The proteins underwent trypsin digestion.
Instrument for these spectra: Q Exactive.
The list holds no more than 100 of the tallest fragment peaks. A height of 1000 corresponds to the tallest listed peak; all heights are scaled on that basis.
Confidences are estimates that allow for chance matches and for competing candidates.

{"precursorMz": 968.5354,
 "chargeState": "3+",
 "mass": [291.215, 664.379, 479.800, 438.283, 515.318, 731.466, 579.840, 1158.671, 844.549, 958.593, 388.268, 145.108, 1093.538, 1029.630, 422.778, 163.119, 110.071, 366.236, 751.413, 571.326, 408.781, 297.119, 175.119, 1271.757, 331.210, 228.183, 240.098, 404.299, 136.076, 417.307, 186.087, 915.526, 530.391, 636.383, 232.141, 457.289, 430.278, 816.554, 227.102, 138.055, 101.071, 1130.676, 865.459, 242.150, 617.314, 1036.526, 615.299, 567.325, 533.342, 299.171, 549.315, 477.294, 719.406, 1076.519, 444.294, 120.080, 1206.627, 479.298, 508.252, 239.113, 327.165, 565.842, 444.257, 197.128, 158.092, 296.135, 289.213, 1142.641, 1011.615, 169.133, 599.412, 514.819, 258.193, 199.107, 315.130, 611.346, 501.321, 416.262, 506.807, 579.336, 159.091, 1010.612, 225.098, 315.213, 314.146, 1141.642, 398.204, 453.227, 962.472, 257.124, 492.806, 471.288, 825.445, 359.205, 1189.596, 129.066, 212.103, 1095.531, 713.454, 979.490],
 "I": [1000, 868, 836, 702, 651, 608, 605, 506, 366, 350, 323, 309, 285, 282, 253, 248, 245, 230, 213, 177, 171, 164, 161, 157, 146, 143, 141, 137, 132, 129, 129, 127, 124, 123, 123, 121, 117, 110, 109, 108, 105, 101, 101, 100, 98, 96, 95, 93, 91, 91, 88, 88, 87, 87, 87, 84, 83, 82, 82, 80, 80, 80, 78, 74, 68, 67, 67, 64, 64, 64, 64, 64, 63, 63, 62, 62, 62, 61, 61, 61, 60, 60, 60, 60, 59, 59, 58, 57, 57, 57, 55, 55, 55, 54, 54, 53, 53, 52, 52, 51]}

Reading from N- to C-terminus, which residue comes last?
Residue: lysine (K).

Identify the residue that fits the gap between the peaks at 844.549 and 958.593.
Gap: 114.044 | Match: asparagine (N) | Residue mass: 114.043

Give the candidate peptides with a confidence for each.
(itraq4)-K(itraq4)ISNINAEIQQGLLGGNNSPEFK(itraq4) 0.99

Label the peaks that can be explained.
101.071 [Q immonium] | 120.080 [F immonium] | 145.108 [cleaved tag] | 158.092 [int. NA-CO] | 186.087 [int. NA] | 199.107 [int. PE-CO] | 227.102 [int. PE] | 242.150 [int. IQ] | 257.124 [int. QQ] | 291.215 [y1] | 297.119 [int. NAE-H2O] | 299.171 [int. INA] | 314.146 [int. QQG] | 315.130 [int. NAE] | 366.236 [b4^2+] | 417.307 [b1] | 422.778 [b5^2+] | 438.283 [y2] | 471.288 [b6-NH3^2+] | 479.800 [b6^2+] | 506.807 [b7-NH3^2+] | 515.318 [b7^2+] | 530.391 [b2] | 549.315 [y3-H2O] | 567.325 [y3] | 571.326 [b8-NH3^2+] | 579.840 [b8^2+] | 599.412 [b3-H2O] | 636.383 [b9^2+] | 664.379 [y4] | 713.454 [b4-H2O] | 731.466 [b4] | 751.413 [y5] | 816.554 [a5] | 844.549 [b5] | 865.459 [y6] | 958.593 [b6] | 962.472 [y7-NH3] | 979.490 [y7] | 1011.615 [b7-H2O] | 1029.630 [b7] | 1036.526 [y8] | 1076.519 [y9-NH3] | 1093.538 [y9] | 1130.676 [a8] | 1141.642 [b8-NH3] | 1142.641 [b8-NH3 M+1] | 1158.671 [b8] | 1189.596 [y10-NH3] | 1206.627 [y10] | 1271.757 [b9]

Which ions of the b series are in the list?
b1, b2, b4, b5, b6, b7, b8 and b9.

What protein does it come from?
Sperm equatorial segment protein 1 (Spesp1, Q9D5A0), residues 262 to 284.

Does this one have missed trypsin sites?
1 missed: after K1.